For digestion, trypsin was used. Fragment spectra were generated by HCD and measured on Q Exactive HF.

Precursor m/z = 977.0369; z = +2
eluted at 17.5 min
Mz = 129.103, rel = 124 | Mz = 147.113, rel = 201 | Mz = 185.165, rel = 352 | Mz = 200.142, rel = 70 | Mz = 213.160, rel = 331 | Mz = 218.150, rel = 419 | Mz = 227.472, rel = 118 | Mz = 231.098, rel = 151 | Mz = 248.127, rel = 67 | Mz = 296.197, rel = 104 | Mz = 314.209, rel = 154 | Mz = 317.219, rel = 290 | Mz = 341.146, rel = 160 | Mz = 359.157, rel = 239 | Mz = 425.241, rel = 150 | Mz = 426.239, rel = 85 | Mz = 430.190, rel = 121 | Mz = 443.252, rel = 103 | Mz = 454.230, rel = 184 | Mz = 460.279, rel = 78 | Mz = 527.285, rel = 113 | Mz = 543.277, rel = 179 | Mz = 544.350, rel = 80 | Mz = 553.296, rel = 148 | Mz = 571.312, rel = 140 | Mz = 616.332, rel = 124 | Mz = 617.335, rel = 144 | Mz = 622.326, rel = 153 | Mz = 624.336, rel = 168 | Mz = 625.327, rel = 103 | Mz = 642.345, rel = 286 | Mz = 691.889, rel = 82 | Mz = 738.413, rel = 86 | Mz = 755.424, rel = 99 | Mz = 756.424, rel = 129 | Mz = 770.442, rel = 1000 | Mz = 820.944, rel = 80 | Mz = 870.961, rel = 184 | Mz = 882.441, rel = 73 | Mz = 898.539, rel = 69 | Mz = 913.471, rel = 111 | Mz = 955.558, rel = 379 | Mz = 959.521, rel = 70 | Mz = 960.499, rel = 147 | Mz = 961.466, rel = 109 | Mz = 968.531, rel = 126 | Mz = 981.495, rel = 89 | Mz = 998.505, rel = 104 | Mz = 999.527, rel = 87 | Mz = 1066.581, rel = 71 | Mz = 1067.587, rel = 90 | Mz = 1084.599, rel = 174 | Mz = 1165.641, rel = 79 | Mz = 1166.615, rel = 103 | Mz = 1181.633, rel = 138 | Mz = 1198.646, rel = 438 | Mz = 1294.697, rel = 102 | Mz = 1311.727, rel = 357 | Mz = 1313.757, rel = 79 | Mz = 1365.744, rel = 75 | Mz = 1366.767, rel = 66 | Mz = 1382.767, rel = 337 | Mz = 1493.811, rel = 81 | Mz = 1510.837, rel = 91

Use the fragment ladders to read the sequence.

The precursor at m/z 977.0369, charge 2+, has a neutral mass of 1952.059 Da.

y ions, from the C-terminus, starting at water plus a proton (19.018):
y1 147.113: +128.095 = K
y2 218.150: +71.037 = A
y3 317.219: +99.069 = V
y5 544.350: +227.131 = perhaps A + R, or L/I + N, or Q + V (order unknown)
y7 770.442: +226.092 = perhaps E + P (order unknown)
y8 898.539: +128.097 = K
y9 955.558: +57.019 = G
y10 1084.599: +129.041 = E
y11 1198.646: +114.047 = N
y12 1311.727: +113.081 = L/I
y13 1382.767: +71.040 = A
y14 1510.837: +128.070 = Q
Going from the last y ion to the whole peptide (MH+): 442.23 = a gap, not read here

From a start of one proton (1.007), the b ions read from the N-terminal end:
b2 213.160: +212.153 = perhaps L/I + V (order unknown)
b3 314.209: +101.049 = T
b4 443.252: +129.043 = E
b5 571.312: +128.060 = Q
b6 642.345: +71.033 = A
b7 755.424: +113.079 = L/I

Putting the steps together: [gap 212.153]TEQALNEGK[gap 226.092][gap 227.131]VAK. This is not a full sequence. L is written for L/I.

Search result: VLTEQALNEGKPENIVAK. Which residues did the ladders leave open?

- VL: calculated 212.152, observed 212.153
- PE: calculated 226.095, observed 226.092
- NI: calculated 227.127, observed 227.131
Whole peptide: calculated 1952.058 Da, measured 1952.059.

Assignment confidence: 99%
Ions assigned: 147.113 y1, 218.150 y2, 317.219 y3, 544.350 y5, 770.442 y7, 898.539 y8, 955.558 y9, 1084.599 y10, 1198.646 y11, 1311.727 y12, 1382.767 y13, 691.889 y13²⁺, 1510.837 y14, 870.961 y16²⁺, 213.160 b2, 314.209 b3, 443.252 b4, 571.312 b5, 642.345 b6, 755.424 b7, 129.103 y1-H2O, 1066.581 y10-H2O, 1067.587 y10-NH3, 1294.697 y12-NH3, 1365.744 y13-NH3, 1493.811 y14-NH3, 296.197 b3-H2O, 425.241 b4-H2O, 553.296 b5-H2O, 624.336 b6-H2O, 625.327 b6-NH3, 738.413 b7-NH3, 981.495 b9-NH3, 1166.615 b11-NH3, 185.165 a2, 968.531 p-NH3²⁺, 231.098 int. TE, 341.146 int. PEN, 359.157 int. TEQ, 454.230 int. PENI